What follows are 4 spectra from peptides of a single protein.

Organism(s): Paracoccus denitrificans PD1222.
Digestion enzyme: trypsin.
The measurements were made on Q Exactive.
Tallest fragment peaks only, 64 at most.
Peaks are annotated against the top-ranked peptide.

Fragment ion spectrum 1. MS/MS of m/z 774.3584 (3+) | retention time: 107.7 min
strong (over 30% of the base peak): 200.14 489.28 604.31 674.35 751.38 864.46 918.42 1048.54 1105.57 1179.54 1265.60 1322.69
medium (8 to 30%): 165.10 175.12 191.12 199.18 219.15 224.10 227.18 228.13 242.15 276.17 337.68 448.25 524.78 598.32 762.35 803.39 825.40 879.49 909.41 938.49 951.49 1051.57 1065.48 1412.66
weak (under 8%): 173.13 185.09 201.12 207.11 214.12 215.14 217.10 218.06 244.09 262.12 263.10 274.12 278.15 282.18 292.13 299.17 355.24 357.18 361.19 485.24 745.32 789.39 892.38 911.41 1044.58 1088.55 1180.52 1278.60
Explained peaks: 175.12 y1 +R, 276.17 y2 +T, 489.28 y4 +NV, 604.31 y5 +D, 751.38 y6 +F, 864.46 y7 +L, 951.49 y8 +S, 1048.54 y9 +P, 524.78 y9^2, 1105.57 y10 +G, 1265.60 y11 +C(+57.02), 1412.66 y12 +F, 242.15 b2 +IQ, 299.17 b3 +G, 762.35 b7, 909.41 b8 +F, 1088.55 y10-NH3, 745.32 b7-NH3, 892.38 b8-NH3, 173.13 int(SL-CO), 185.09 int(PS), 201.12 int(SL), 214.12 int(NV), 218.06 int(C(+57.02)G), 244.09 int(EN), 263.10 int(FD)
Candidates, best first:
#1 IQGYENGFFC(+57.02)GPSLFDNVTR, 99%

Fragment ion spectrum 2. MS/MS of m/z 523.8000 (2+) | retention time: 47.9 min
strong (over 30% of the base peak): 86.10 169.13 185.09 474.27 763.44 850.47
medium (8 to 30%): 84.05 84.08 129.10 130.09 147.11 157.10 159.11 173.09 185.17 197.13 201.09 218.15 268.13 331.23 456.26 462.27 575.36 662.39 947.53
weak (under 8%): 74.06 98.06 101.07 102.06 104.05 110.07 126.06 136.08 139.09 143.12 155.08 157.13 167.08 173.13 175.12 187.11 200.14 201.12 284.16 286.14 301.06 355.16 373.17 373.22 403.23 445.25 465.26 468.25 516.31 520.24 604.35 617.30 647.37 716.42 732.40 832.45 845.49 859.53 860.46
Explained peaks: 147.11 y1 +K, 218.15 y2 +A, 331.23 y3 +L, 462.27 y4 +M, 575.36 y5 +I, 662.39 y6 +S, 763.44 y7 +T, 850.47 y8 +S, 947.53 y9 +P, 474.27 y9^2, 197.13 b2 +VP, 284.16 b3 +S, 129.10 y1-H2O, 130.09 y1-NH3, 200.14 y2-H2O, 201.12 y2-NH3, 445.25 y4-NH3, 373.22 y7-H2O^2, 465.26 y9-H2O^2, 169.13 a2, 157.10 int(PS-CO), 167.08 int(PS-H2O), 185.09 int(PS), 268.13 int(PST-H2O), 286.14 int(PST), 373.17 int(PSTS), 617.30 int(PSTSIM), 74.06 Imm-T, 84.08 Imm-K-NH3, 86.10 Imm-L/I, 104.05 Imm-M
Candidates, best first:
#1 VPSTSIMLAK, 99%

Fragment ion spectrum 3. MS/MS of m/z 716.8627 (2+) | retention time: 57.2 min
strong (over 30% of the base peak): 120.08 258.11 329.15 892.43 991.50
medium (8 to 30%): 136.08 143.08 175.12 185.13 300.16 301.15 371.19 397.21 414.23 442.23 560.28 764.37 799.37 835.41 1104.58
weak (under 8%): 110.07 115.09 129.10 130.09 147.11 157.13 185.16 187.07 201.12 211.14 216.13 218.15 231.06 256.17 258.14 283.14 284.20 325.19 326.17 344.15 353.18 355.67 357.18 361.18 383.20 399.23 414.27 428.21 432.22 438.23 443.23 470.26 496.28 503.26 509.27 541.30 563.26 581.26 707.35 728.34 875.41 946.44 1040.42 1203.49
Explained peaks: 175.12 y1 +R, 361.18 y3 +GE, 432.22 y4 +A, 503.26 y5 +A, 560.28 y6 +G, 707.35 y7 +F, 764.37 y8 +G, 835.41 y9 +A, 892.43 y10 +G, 991.50 y11 +V, 1104.58 y12 +L, 143.08 b2 +AA, 258.11 b3 +D, 329.15 b4 +A, 442.23 b5 +L, 541.30 b6 +V, 875.41 y10-NH3, 115.09 a2, 301.15 a4, 157.13 int(AL-CO), 185.13 int(AL), 187.07 int(AD), 284.20 int(ALV), 300.16 int(DAL), 371.19 int(ADAL), 399.23 int(DALV), 120.08 Imm-F
Candidates, best first:
#1 AADALVGAGFGAAGER, 99%
Probably co-isolated: HGTSPTFAFYGDDDEAYQK (3+), giving 147.11 y1, 438.23 y3, 509.27 y4, 728.34 b7, 799.37 b8, 946.44 b9, 1040.42 y9

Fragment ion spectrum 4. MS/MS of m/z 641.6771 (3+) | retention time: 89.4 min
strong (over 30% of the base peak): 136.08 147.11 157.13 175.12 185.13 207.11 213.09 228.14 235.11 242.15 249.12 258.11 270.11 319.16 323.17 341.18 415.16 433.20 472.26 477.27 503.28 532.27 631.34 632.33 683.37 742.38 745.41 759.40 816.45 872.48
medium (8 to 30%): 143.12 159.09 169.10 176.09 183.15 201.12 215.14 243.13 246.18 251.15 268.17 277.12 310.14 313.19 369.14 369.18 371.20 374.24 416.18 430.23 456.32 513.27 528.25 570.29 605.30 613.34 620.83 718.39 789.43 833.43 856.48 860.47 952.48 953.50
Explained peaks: 147.11 y1 +K, 319.16 y3 +GD, 433.20 y4 +N, 532.27 y5 +V, 631.34 y6 +V, 759.40 y7 +Q, 872.48 y8 +L, 620.83 y12^2, 185.13 b2 +LA, 313.19 b3 +Q, 513.27 b5 +EA, 570.29 b6 +G, 683.37 b7 +L, 952.48 b10 +PDG, 416.18 y4-NH3, 613.34 y6-H2O, 742.38 y7-NH3, 371.20 y7-H2O^2, 477.27 y9-H2O^2, 157.13 a2, 242.15 int(AGL), 258.11 int(EAG), 268.17 int(GLP), 270.11 int(PDG), 369.18 int(PDGV)
Candidates, best first:
#1 LAQEAGLPDGVLQVVNGDK, 99%

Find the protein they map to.
methylmalonate-semialdehyde dehydrogenase (CoA acylating) (Pden_4479, A1BAJ9).

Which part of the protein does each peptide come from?
VPSTSIMLAK (178-187), LAQEAGLPDGVLQVVNGDK (188-206), AADALVGAGFGAAGER (265-280), IQGYENGFFCGPSLFDNVTR (357-376).

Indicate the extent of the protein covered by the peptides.
The peptides include 65 of the 499 residues of the protein (13%).